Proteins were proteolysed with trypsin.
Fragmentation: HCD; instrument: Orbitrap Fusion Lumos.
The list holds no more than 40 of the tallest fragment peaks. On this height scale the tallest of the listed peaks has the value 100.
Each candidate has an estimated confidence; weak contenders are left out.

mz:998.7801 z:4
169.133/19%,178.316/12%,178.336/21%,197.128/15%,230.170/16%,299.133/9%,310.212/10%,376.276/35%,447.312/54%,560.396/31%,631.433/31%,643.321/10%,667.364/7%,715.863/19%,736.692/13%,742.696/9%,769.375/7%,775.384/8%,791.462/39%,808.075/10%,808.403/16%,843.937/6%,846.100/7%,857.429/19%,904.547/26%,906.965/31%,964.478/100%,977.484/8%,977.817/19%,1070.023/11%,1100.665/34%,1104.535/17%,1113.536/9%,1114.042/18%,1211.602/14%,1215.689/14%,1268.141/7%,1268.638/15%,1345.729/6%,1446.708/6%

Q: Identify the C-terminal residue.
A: K, that is, lysine.

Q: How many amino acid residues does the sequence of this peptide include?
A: Residues: 32.

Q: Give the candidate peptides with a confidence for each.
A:
- [TMT6plex]-AYSALGSHREEPWVDPNSPVLLEDPVLC[Carbamidomethyl]ALAK[TMT6plex], very strong

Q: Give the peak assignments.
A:
964.478  b15^2
447.312  y2
791.462  y5
376.276  y1
1100.665  y8
560.396  y3
906.965  b14^2
631.433  y4
904.547  y6
169.133  int PV-CO
715.863  b11^2
857.429  b13^2
1114.042  b18^2 13C
1104.535  b18-H2O^2
230.170  intact tag
808.403  b20^3 13C
1268.638  b21^2 13C
197.128  int PV
1215.689  y9
1211.602  b20^2
1070.023  b17^2
643.321  b15^3
310.212  int PVL
808.075  b20^3
1113.536  b18^2
742.696  b18^3
299.133  int PNS
667.364  int PVLLED
1268.141  b21^2
1446.708  b24^2

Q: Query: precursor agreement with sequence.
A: Since the calculated m/z is 998.7803, the error works out to -0.2 ppm.